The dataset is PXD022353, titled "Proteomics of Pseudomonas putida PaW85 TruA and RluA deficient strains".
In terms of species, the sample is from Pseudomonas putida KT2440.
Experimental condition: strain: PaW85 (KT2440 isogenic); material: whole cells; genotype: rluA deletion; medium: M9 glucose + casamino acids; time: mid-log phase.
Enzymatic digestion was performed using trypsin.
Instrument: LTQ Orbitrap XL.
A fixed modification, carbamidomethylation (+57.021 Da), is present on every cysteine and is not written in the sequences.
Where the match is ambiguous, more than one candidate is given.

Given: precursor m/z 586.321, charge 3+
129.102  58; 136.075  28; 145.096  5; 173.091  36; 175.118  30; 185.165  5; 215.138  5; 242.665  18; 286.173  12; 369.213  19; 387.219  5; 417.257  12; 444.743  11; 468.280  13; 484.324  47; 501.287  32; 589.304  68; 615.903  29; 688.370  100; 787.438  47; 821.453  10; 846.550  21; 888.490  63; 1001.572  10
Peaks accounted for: 175.118 (y1), 688.370 (y5), 888.490 (y7), 444.743 (y7(2+)), 1001.572 (y8), 501.287 (y8(2+))
Assignment: TTVTPQQLLSEQVR[Deamidated]R
Est. probability: 20%
Also possible: TTVTPQQLLSEQ[Deamidated]VRR (5%)
The fragments leave the site open.